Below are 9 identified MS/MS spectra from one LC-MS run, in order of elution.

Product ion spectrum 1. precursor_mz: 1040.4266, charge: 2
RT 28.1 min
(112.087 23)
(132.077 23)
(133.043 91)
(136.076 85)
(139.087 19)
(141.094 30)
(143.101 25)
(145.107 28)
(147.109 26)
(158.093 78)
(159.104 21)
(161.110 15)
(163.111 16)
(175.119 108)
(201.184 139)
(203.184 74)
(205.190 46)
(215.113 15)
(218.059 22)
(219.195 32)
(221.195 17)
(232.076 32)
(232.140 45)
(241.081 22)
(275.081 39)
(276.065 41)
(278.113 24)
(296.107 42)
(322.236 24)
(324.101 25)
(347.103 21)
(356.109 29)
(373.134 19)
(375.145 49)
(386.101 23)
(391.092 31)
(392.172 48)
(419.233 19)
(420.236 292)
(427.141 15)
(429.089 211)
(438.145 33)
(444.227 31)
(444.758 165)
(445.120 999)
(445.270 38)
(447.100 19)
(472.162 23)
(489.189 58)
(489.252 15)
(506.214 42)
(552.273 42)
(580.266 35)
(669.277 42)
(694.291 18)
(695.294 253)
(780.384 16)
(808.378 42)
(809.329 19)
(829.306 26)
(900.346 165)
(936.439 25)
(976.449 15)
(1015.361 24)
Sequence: [+304.2054]-DC[+57.0215]DLQEDAC[+57.0215]YNC[+57.0215]GR [99%]
Matched peaks: y1 (175.119); y2 (232.140); y3 (392.172); y4 (506.214); y5 (669.277); y6 (829.306); y7 (900.346); y8 (1015.361); b1 (420.236); b2 (580.266); b3 (695.294); b4 (808.378); b5 (936.439); y1-NH3 (158.093); y2-NH3 (215.113); y3-NH3 (375.145); y4-NH3 (489.189); a2 (552.273); a4 (780.384); DAC[+57.0215] internal (347.103); QED internal (373.134); C[+57.0215]YN internal (438.145); imm. R-NH3 (112.087); imm. C(cam) (133.043); imm. Y (136.076)

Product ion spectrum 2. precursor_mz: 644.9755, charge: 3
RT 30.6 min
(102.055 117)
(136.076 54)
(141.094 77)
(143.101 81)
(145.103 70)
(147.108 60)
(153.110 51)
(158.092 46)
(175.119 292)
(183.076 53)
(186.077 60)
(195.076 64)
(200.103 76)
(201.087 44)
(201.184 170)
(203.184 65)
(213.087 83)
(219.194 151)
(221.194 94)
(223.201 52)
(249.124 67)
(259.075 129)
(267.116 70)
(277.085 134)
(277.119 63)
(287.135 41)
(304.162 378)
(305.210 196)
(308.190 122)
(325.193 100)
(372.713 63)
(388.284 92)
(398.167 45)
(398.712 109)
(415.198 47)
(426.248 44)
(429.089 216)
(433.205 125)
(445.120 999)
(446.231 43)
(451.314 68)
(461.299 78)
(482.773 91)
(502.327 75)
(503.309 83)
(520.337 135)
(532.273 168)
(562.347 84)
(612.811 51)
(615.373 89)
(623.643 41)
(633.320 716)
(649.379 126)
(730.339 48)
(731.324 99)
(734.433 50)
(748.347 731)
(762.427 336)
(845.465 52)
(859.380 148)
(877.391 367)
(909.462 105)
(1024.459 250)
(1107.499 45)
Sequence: [+42.0106]-ASK[+304.2054]EM[+15.9949]FEDTVEER [99%]
Matched peaks: y1 (175.119); y2 (304.162); y3 (433.205); y4 (532.273); y5 (633.320); y6 (748.347); y7 (877.391); y8 (1024.459); b2 (201.087); b4 (762.427); b5 (909.462); y1-NH3 (158.092); y2-NH3 (287.135); y3-H2O (415.198); y6-H2O (730.339); y6-NH3 (731.324); y7-H2O (859.380); y9-CH4SO (1107.499); b2-H2O (183.076); b3-H2O (615.373); b3-H2O^2 (308.190); b4-H2O^2 (372.713); b5-CH4SO (845.465); b5-H2O^2 (446.231); a4 (734.433); precursor-CH4SO^3 (623.643); FE-CO internal (249.124); EM[+15.9949]-H2O internal (259.075); EM[+15.9949] internal (277.085); FE internal (277.119); SK[+304.2054]-H2O internal (502.327); SK[+304.2054] internal (520.337); K[+304.2054]E internal (562.347); SK[+304.2054]E internal (649.379); imm. E (102.055); tag ion (305.210)

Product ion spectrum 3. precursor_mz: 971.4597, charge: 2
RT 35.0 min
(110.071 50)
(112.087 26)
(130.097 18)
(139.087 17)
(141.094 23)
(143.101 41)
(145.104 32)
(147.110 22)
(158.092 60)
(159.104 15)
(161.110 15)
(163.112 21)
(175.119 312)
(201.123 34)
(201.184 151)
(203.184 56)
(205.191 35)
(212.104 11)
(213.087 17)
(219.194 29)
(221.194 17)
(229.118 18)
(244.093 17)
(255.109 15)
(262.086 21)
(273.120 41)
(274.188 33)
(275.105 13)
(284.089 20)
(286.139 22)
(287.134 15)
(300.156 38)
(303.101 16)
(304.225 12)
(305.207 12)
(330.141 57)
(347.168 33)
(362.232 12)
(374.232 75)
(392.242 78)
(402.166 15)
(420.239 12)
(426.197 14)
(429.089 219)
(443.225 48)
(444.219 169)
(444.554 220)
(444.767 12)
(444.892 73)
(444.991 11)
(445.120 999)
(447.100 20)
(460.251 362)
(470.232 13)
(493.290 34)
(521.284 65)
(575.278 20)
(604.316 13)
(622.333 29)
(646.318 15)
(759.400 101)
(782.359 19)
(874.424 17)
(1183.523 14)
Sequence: [+304.2054]-SETC[+57.0215]TGQDLADLGDR [99%]
Matched peaks: y1 (175.119); y3 (347.168); y4 (460.251); y5 (575.278); y6 (646.318); y7 (759.400); y8 (874.424); b1 (392.242); b2 (521.284); b3 (622.333); b4 (782.359); b8 (1183.523); y1-NH3 (158.092); y2-NH3 (273.120); y3-NH3 (330.141); y4-NH3 (443.225); b3-H2O (604.316); a2 (493.290); DLG internal (286.139); TGQ internal (287.134); DLA internal (300.156); TGQD internal (402.166); imm. R-NH3 (112.087); tag ion (305.207)

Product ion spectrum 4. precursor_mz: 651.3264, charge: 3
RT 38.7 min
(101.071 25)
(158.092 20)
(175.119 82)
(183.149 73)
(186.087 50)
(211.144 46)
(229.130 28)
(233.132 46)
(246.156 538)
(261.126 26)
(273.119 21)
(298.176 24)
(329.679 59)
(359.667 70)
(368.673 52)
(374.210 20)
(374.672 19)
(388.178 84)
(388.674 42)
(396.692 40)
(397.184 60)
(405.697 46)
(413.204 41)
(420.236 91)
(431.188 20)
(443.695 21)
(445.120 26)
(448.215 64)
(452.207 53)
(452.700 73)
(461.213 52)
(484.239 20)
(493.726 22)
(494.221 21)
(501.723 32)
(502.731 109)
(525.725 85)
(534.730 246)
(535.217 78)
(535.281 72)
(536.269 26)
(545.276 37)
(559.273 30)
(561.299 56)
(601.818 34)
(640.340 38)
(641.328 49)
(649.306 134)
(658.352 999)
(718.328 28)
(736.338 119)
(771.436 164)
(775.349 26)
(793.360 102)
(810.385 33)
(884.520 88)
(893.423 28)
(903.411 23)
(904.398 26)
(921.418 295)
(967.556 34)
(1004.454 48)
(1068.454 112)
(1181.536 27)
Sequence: [+304.2054]-DDNSGQM[+15.9949]LLPLSDAR [99%]
Matched peaks: y1 (175.119); y2 (246.156); y4 (448.215); y5 (561.299); y6 (658.352); y6^2 (329.679); y7 (771.436); y8 (884.520); b1 (420.236); b3 (649.306); b4 (736.338); b5 (793.360); b6 (921.418); b7 (1068.454); b8 (1181.536); y1-NH3 (158.092); y2-NH3 (229.130); y4-NH3 (431.188); y6-H2O (640.340); y6-NH3 (641.328); y9-CH4SO (967.556); b4-H2O (718.328); b5-H2O (775.349); b6-H2O (903.411); b6-NH3 (904.398); b7-CH4SO (1004.454); a6 (893.423); LP-CO internal (183.149); GQ internal (186.087); LP internal (211.144); M[+15.9949]L-CO internal (233.132); M[+15.9949]L internal (261.126); SGQ internal (273.119); PLS internal (298.176); M[+15.9949]LL internal (374.210); PLSD internal (413.204); PLSDA internal (484.239); imm. Q (101.071)

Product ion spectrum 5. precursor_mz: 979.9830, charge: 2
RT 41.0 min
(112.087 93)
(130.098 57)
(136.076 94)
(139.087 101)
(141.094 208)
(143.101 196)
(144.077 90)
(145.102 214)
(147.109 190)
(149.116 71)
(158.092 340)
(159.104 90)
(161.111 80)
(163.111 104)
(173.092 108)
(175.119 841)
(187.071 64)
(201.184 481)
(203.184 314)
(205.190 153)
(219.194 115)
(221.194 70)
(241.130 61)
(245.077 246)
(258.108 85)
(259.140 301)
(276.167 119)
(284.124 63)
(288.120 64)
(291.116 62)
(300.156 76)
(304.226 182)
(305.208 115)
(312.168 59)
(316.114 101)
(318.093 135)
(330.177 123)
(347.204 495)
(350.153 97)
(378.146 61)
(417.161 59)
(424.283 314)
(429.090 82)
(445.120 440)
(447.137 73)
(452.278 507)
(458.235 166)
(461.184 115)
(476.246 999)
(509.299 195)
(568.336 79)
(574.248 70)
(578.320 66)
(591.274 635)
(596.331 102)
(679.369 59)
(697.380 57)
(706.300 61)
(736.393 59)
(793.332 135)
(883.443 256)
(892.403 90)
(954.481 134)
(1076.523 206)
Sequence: [+304.2054]-FGSTADALVSDDEATR [99%]
Matched peaks: y1 (175.119); y2 (276.167); y3 (347.204); y4 (476.246); y5 (591.274); y6 (706.300); y7 (793.332); y8 (892.403); y10 (1076.523); b1 (452.278); b2 (509.299); b3 (596.331); b4 (697.380); b6 (883.443); b7 (954.481); y1-NH3 (158.092); y2-NH3 (259.140); y3-NH3 (330.177); y4-H2O (458.235); y5-NH3 (574.248); b3-H2O (578.320); b4-H2O (679.369); a1 (424.283); a3 (568.336); TA internal (173.092); AD internal (187.071); DE internal (245.077); ADA internal (258.108); TAD internal (288.120); DAL internal (300.156); DEA internal (316.114); SDD internal (318.093); VSDD internal (417.161); SDDE internal (447.137); imm. R-NH3 (112.087); tag ion (305.208)

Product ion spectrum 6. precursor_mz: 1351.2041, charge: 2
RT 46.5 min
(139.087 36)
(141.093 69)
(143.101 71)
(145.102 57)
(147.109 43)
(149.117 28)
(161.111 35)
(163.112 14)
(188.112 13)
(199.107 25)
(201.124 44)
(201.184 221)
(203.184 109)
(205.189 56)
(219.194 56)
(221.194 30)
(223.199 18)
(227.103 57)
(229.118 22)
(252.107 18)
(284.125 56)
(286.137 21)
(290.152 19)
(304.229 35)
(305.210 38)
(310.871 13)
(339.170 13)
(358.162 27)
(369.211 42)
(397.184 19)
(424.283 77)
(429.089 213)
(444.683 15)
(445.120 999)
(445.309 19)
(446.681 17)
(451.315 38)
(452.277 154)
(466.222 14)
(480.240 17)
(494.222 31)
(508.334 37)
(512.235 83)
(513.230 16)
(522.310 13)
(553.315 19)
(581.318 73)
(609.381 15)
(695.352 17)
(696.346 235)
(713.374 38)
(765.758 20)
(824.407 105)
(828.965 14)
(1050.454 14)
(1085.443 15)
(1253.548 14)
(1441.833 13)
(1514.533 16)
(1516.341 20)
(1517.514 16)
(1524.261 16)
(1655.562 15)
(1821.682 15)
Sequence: [+304.2054]-FEDQPEGIDLEVVTESTGK[+304.2054] [90%]
Matched peaks: y1 (451.315); y2 (508.334); y3 (609.381); b1 (452.277); b2 (581.318); b3 (696.346); b4 (824.407); a1 (424.283); PEG internal (284.125); GID internal (286.137); DLE internal (358.162); PEGID internal (512.235); tag ion (305.210); PEGID internal M+1 (513.230)

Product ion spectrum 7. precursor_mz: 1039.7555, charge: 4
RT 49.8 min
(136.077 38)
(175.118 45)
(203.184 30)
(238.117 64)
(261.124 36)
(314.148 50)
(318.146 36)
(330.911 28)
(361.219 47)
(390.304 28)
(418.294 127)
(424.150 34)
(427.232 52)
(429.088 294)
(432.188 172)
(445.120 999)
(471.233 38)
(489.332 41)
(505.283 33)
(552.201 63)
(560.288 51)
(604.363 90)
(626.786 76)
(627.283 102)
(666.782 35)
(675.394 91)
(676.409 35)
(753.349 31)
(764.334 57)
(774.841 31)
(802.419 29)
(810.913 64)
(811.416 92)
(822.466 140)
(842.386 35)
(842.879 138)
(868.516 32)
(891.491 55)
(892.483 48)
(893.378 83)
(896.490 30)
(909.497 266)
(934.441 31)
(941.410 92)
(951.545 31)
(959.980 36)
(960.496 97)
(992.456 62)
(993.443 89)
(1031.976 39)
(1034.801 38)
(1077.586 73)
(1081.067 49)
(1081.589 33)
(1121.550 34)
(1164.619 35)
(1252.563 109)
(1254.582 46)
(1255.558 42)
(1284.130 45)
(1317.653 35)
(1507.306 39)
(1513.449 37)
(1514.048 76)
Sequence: [+304.2054]-IADAFSPASVDNQLNAQLAAGNPGYNPYVEC[+57.0215]QDSVR [90%]
Matched peaks: y1 (175.118); y3 (361.219); y6 (764.334); y7 (893.378); y8 (992.456); y10 (1252.563); y10^2 (626.786); b1 (418.294); b2 (489.332); b3 (604.363); b4 (675.394); b5 (822.466); b6 (909.497); b8 (1077.586); b9 (1164.619); b6-H2O (891.491); a1 (390.304); NAQ internal (314.148); PGY internal (318.146); QLNA internal (427.232); NPGY internal (432.188); imm. Y (136.077); y10^2 M+1 (627.283); b6-H2O M+1 (892.483)

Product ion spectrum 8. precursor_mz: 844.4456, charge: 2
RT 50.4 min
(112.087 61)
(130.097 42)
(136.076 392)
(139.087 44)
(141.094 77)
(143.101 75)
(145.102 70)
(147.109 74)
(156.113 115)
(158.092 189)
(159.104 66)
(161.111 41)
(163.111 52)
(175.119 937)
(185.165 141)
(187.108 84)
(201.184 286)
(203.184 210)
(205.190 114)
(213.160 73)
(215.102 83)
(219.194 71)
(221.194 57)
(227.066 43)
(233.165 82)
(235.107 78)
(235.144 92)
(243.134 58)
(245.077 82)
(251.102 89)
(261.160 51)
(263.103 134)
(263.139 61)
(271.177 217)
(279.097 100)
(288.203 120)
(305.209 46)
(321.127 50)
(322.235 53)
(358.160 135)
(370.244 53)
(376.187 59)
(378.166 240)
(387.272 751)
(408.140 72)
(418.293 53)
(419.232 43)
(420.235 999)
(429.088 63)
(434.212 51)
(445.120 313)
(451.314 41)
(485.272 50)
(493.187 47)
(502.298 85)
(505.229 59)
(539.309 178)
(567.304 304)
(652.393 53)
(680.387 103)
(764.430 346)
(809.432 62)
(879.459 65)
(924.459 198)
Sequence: [+304.2054]-DFIEDYVDVLR [99%]
Matched peaks: y1 (175.119); y2 (288.203); y3 (387.272); y4 (502.298); y6 (764.430); y7 (879.459); b1 (420.235); b2 (567.304); b3 (680.387); b4 (809.432); b5 (924.459); y1-NH3 (158.092); y2-NH3 (271.177); y3-NH3 (370.244); y4-NH3 (485.272); a2 (539.309); a3 (652.393); VL-CO internal (185.165); VD-CO internal (187.108); VL internal (213.160); VD internal (215.102); ED-H2O internal (227.066); FI-CO internal (233.165); YV-CO internal (235.144); IE internal (243.134); ED internal (245.077); DY-CO internal (251.102); FI internal (261.160); YV internal (263.139); DY internal (279.097); IED internal (358.160); DYV internal (378.166); EDY internal (408.140); DYVD internal (493.187); FIED internal (505.229); imm. R-NH3 (112.087); imm. Y (136.076); tag ion (305.209)

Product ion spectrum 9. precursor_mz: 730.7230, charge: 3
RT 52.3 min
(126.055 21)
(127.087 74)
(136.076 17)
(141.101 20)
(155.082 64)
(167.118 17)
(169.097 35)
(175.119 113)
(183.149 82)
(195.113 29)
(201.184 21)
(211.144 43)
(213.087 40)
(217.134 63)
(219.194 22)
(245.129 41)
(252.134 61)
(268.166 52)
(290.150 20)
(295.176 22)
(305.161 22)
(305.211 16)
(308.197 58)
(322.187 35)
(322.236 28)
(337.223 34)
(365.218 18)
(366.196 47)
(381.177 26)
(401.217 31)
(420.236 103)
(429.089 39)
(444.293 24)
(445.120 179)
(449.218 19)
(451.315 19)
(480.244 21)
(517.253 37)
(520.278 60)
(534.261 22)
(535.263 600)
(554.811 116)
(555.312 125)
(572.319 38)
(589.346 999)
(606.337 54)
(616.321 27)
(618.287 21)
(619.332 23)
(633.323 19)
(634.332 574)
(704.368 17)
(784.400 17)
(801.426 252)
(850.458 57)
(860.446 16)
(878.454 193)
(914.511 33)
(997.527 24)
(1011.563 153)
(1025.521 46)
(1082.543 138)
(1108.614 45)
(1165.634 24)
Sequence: [+304.2054]-DDVPFFGPPLPDPAVFR [99%]
Matched peaks: y1 (175.119); y2 (322.187); y5 (589.346); y5^2 (295.176); y6 (704.368); y7 (801.426); y7^2 (401.217); y8 (914.511); y9 (1011.563); y10 (1108.614); y10^2 (554.811); y11 (1165.634); b1 (420.236); b2 (535.263); b3 (634.332); b5 (878.454); b6 (1025.521); b7 (1082.543); y2-NH3 (305.161); y5-NH3 (572.319); y7-NH3 (784.400); b2-H2O (517.253); b3-H2O (616.321); b5-H2O (860.446); a3 (606.337); a5 (850.458); a6 (997.527); GP-CO internal (127.087); PA-CO internal (141.101); GP internal (155.082); PP-CO internal (167.118); PA internal (169.097); PL-CO internal (183.149); PP internal (195.113); PL internal (211.144); PD internal (213.087); PF-CO internal (217.134); PF internal (245.129); GPP internal (252.134); PAV internal (268.166); PPL internal (308.197); GPPL internal (365.218); PDPA internal (381.177); PFFG internal (449.218); PDPAV internal (480.244); PPLPD internal (520.278); tag ion (305.211); y10^2 M+1 (555.312)

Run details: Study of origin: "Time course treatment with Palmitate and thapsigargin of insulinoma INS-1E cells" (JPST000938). Species of origin: Rattus rattus. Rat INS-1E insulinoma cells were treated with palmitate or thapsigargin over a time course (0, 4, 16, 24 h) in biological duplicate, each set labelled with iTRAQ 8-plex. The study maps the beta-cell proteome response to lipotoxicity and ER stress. Experimental condition: material: INS-1E insulinoma cells; strain: INS-1E. Proteins were subjected to digestion with trypsin. Instrument: LTQ Orbitrap Velos, HCD.